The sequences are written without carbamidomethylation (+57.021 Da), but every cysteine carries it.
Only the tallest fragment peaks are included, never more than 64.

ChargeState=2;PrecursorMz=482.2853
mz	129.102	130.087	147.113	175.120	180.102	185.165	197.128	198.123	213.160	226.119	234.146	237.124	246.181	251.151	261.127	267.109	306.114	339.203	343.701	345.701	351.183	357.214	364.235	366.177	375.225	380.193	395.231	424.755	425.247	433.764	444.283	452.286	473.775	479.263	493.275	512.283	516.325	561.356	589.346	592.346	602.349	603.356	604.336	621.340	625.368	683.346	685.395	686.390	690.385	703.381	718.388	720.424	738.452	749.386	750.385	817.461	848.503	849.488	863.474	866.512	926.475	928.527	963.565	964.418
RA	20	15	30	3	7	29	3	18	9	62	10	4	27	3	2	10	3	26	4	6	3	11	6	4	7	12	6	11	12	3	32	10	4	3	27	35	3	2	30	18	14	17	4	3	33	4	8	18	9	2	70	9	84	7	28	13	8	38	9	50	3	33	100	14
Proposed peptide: PQLLHEVK
Reliability: 0.99
Lower-ranked matches: none found
Mods: none
Precursor error: +1.2 ppm
Backbone bonds with an ion: 7 of 7
Neutral mass: 962.556 Da
Residues the ladder does not order: none
Peak assignments: 963.565: parent, 738.452: y6, 718.388: b6, 226.119: b2, 866.512: y7, 849.488: y7-NH3, 512.283: y4, 625.368: y5, 589.346: b5, 147.113: y1, 246.181: y2, 493.275: internal LLHE, 339.203: b3, 129.102: y1-H2O, 198.123: a2, 130.087: y1-NH3, 817.461: b7, 380.193: internal LHE, 425.247: y7-NH3 2+, 357.214: y3-H2O, 424.755: y7-H2O 2+, 267.109: internal HE, 452.286: b4, 848.503: y7-H2O, 375.225: y3, 364.235: internal LLH, 366.177: internal HEV, 473.775: parent-NH3 2+, 433.764: y7 2+, 351.183: b6-NH3 2+, 479.263: internal LHEV, 251.151: internal LH

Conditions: Species listed for the study: Spodoptera frugiperda and Trichoplusia ni. Conditions of this sample: strain: High Five; material: cells; extract: tryptic peptides, high pH reversed-phase prefractionated; method: MaxQuant Andromeda peak list, HCD FTMS. enzyme=trypsin. Peaks come from MaxQuant's processed lists, in which most multiply charged fragments are given as 1+.